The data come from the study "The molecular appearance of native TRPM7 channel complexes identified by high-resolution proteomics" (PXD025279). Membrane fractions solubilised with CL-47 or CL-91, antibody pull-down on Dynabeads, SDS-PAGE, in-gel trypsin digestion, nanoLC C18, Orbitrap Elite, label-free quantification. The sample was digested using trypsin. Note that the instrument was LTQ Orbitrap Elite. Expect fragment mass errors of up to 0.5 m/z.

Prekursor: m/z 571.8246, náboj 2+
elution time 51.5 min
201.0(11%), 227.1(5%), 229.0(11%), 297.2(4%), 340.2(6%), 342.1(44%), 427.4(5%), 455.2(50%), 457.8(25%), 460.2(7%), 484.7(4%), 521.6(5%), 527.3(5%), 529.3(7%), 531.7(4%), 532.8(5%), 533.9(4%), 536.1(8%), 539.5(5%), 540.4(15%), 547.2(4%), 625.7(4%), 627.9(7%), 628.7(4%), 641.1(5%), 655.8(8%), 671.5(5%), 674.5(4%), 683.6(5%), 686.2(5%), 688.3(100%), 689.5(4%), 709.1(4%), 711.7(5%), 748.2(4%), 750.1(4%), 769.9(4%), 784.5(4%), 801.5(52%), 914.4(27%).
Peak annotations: y4+ at 460.2 | y6+ at 688.3 | y7+ at 801.5 | y8+ at 914.4 | y8++ at 457.8 | b2+ at 229.0 | b3+ at 342.1 | b4+ at 455.2 | a5+ at 540.4 | a2+ or y2-NH3+ at 201.0 | y6+ 13C at 689.5
Candidate sequences:
1) DILLIS[Formyl]QNAK: doubtful, 25%
2) another sequence or form: leaning, 75%
Observed mass: 1141.635 Da